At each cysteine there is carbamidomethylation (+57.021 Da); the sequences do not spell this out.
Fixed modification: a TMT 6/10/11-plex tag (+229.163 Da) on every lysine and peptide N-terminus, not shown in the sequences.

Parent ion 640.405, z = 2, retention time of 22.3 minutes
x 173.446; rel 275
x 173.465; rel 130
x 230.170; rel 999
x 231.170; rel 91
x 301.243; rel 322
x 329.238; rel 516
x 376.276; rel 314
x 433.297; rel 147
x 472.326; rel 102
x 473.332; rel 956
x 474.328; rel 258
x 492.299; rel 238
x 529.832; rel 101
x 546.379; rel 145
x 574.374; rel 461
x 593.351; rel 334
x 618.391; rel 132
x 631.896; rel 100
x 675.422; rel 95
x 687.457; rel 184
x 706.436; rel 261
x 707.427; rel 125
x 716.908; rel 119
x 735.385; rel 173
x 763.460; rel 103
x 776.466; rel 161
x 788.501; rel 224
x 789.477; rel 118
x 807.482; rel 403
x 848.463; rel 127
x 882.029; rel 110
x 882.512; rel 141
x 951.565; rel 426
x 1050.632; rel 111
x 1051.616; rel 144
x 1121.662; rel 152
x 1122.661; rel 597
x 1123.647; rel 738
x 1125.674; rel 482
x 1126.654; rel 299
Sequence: VYTITPK (99%)
Modified residues: only the fixed ones | Formula: C55[13C]8H104N10[15N]2O15 | Explained intensity: 54% | Order taken from the database: none
Interpreted peaks: [(376.276, "y(1)"), (473.332, "y(2)"), (574.374, "y(3)"), (687.457, "y(4)"), (788.501, "y(5)"), (951.565, "y(6)"), (329.238, "b(1)"), (492.299, "b(2)"), (593.351, "b(3)"), (706.436, "b(4)"), (807.482, "b(5)"), (789.477, "b(5)-H2O"), (301.243, "a(1)"), (631.896, "precursor-NH3²⁺"), (230.170, "whole tag")]

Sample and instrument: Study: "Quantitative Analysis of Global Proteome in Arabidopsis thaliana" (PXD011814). The origin of the sample is Arabidopsis thaliana. Recorded for this sample: material: seedling. Digested with trypsin. Spectra were acquired by HCD fragmentation; the instrument was Q Exactive.